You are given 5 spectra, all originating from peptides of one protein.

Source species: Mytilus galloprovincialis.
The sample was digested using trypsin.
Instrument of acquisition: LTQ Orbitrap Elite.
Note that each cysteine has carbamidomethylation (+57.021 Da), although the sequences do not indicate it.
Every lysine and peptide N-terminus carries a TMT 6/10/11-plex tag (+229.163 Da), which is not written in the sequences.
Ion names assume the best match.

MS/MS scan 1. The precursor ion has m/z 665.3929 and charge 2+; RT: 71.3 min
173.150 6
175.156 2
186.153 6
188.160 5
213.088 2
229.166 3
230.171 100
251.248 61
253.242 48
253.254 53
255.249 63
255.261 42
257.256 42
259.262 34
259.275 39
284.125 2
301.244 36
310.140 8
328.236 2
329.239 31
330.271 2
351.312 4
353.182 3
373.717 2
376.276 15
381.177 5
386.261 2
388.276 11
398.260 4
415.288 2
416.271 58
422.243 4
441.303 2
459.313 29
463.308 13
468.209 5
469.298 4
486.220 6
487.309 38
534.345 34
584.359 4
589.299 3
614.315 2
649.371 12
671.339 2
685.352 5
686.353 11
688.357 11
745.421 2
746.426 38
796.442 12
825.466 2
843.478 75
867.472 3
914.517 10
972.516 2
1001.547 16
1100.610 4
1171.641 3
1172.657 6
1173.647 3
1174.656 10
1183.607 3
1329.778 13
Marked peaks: y1 at 376.276, y2 at 463.308, y3 at 534.345, y4 at 649.371, y5 at 746.426, y5++ at 373.717, y6 at 843.478, y6++ at 422.243, y7 at 914.517, y8 at 1001.547, b1 at 329.239, b2 at 416.271, b3 at 487.309, b4 at 584.359, b6 at 796.442, b7 at 867.472, y6-H2O at 825.466, b2-H2O at 398.260, b3-H2O at 469.298, a1 at 301.244, a2 at 388.276, a3 at 459.313, precursor at 1329.778, int. PD at 213.088, int. PDA at 284.125, int. PPD at 310.140, int. SAPP at 353.182, int. APPD at 381.177, int. PPDAS at 468.209, intact tag at 230.171
Candidate: VSAPPDASK
Certainty: firm, 99%

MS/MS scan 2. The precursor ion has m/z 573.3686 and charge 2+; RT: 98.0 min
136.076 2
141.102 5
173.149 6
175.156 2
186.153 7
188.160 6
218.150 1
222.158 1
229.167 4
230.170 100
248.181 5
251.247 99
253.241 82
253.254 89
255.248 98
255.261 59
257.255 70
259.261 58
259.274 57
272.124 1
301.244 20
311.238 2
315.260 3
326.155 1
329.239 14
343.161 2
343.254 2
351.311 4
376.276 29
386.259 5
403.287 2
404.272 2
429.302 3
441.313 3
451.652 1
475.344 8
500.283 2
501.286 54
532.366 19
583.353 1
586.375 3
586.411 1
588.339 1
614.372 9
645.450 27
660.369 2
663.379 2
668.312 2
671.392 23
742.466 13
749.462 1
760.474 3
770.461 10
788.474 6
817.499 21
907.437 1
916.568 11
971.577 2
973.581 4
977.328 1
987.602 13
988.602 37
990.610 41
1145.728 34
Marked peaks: y1 at 376.276, y2 at 475.344, y3 at 532.366, y4 at 645.450, y5 at 760.474, y6 at 817.499, b1 at 329.239, b2 at 386.259, b3 at 501.286, b4 at 614.372, b5 at 671.392, b6 at 770.461, y5-H2O at 742.466, a1 at 301.244, a4 at 586.375, precursor at 1145.728, int. GDLG at 343.161, intact tag at 230.170
Candidate: VGDLGVK
Certainty: firm, 98%

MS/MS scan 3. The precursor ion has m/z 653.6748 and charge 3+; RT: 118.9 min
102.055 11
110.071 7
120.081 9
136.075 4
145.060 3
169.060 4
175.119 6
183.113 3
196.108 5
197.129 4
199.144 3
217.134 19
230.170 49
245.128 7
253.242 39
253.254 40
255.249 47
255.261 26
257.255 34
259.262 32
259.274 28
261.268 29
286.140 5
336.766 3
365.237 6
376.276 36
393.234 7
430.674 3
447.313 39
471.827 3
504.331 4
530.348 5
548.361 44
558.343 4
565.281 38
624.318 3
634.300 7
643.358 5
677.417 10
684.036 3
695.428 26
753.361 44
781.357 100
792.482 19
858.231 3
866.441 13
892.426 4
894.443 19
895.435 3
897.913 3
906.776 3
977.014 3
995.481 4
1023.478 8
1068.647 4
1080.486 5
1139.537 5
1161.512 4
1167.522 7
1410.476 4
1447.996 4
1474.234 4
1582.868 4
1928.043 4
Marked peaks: y1 at 376.276, y2 at 447.313, y3 at 548.361, y4 at 695.428, y5 at 792.482, b1 at 393.234, b3 at 565.281, b5 at 781.357, b6 at 894.443, b7 at 1023.478, y3-H2O at 530.348, y4-H2O at 677.417, b4-H2O at 634.300, a1 at 365.237, a5 at 753.361, a6 at 866.441, int. GS at 145.060, int. PF-CO at 217.134, int. PF at 245.128, immonium E at 102.055, immonium F at 120.081, immonium Y at 136.075, intact tag at 230.170
Candidate: YGDSEIEGSPFTAK
Certainty: firm, 99%

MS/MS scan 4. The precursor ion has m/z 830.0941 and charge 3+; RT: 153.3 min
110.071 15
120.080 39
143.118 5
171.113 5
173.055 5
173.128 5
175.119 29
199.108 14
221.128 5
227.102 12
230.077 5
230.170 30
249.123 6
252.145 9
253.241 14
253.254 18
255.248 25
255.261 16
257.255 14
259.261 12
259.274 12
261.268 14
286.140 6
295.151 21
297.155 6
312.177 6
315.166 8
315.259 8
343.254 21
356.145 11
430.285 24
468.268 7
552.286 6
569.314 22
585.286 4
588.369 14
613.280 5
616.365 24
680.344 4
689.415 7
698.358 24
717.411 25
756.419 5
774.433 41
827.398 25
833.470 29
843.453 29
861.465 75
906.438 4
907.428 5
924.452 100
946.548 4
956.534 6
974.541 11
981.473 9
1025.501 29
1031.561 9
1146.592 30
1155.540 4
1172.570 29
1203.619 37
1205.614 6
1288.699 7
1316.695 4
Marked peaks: y1 at 175.119, y2 at 312.177, y4 at 468.268, y5 at 569.314, y6 at 698.358, y7 at 827.398, y8 at 924.452, y9 at 1025.501, y10 at 1172.570, b1 at 343.254, b2 at 430.285, b3 at 616.365, b4 at 717.411, b5 at 774.433, b6 at 861.465, b7 at 974.541, b8 at 1031.561, b9 at 1146.592, b10 at 1203.619, b11 at 1316.695, y2-NH3 at 295.151, y5-NH3 at 552.286, y6-H2O at 680.344, y8-H2O at 906.438, y8-NH3 at 907.428, y10-NH3 at 1155.540, b5-H2O at 756.419, b6-H2O at 843.453, b7-H2O at 956.534, a1 at 315.259, a3 at 588.369, a4 at 689.415, a6 at 833.470, a7 at 946.548, a11 at 1288.699, int. IG-CO at 143.118, int. IG at 171.113, int. GD at 173.055, int. TP at 199.108, int. FT-CO at 221.128, int. PE at 227.102, int. GDG at 230.077, int. FT at 249.123, int. IGD at 286.140, int. GSIG at 315.166, int. PEE at 356.145, int. PEETGV at 613.280, immonium H at 110.071, immonium F at 120.080, intact tag at 230.170
Candidate: LSWTGSIGDGLFTPEETGVHR
Certainty: firm, 99%

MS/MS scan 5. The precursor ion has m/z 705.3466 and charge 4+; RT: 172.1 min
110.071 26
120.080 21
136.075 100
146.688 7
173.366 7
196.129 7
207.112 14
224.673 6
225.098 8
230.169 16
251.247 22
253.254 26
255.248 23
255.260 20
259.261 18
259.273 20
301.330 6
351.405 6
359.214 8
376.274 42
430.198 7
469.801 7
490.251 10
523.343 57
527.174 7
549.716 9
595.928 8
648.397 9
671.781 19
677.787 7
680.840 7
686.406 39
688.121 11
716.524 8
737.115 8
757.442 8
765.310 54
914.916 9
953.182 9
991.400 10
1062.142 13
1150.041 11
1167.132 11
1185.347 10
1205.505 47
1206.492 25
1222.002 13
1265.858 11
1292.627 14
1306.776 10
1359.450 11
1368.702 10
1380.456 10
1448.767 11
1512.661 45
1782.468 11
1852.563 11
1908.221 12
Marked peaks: y1 at 376.274, y2 at 523.343, y3 at 686.406, y4 at 757.442, b1 at 359.214, b2 at 490.251, b4 at 765.310, b6 at 991.400, b8 at 1205.505, b9++ at 671.781, b11 at 1512.661, immonium H at 110.071, immonium F at 120.080, immonium Y at 136.075, intact tag at 230.169
Candidate: EMCDPEVDHIGIMAYAAYFK
Certainty: firm, 99%

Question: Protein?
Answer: Filamin (MGAL_10B000650, A0A8B6DL76).